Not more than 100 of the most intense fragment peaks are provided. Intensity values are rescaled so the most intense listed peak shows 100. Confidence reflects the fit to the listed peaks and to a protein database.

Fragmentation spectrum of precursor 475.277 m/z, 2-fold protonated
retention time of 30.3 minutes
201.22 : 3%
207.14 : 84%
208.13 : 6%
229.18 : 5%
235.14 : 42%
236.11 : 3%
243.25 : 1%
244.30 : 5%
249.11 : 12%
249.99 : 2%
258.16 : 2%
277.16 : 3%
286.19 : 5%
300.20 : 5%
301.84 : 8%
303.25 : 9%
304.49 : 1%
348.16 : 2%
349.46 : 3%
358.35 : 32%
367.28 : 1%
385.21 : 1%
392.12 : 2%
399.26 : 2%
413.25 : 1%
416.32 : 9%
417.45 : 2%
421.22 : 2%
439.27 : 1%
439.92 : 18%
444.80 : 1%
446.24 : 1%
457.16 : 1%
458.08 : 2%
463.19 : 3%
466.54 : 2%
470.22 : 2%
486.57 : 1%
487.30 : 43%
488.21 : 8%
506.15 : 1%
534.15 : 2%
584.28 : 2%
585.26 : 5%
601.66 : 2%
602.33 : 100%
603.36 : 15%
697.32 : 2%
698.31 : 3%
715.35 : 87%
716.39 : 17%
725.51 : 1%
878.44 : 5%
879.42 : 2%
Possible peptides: {"AYIDAIKR": "99%"}
Calculated mass: 948.5393 Da
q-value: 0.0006
Peptide ends: one end was not made by the enzyme
Interpreted peaks: y2 +KR at 303.25 | y3 +I at 416.32 | y4 +A at 487.30 | y4^2+ at 244.30 | y5 +D at 602.33 | y5^2+ at 301.84 | y6 +I at 715.35 | y6^2+ at 358.35 | y7 +Y at 878.44 | y7^2+ at 439.92 | b2 +AY at 235.14 | b3 +I at 348.16 | b4 +D at 463.19 | y2-17 at 286.19 | y4-17 at 470.22 | y5-18 at 584.28 | y5-17 at 585.26 | y6-17 at 698.31 | a2 at 207.14 | y3 M+1 at 417.45 | y4 M+1 at 488.21 | y5 M+1 at 603.36 | y6 M+1 at 716.39 | y7 M+1 at 879.42

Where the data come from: The sample material stems from Bacillus subtilis subsp. subtilis NCIB 3610 = ATCC 6051 = DSM 10. Sample details: strain: NCIB 3610; material: pellicle biofilm cells; time: 28 h. Enzyme used for proteolysis: trypsin. The method of fragmentation was HCD. Fragment m/z values are accurate only to about 0.5.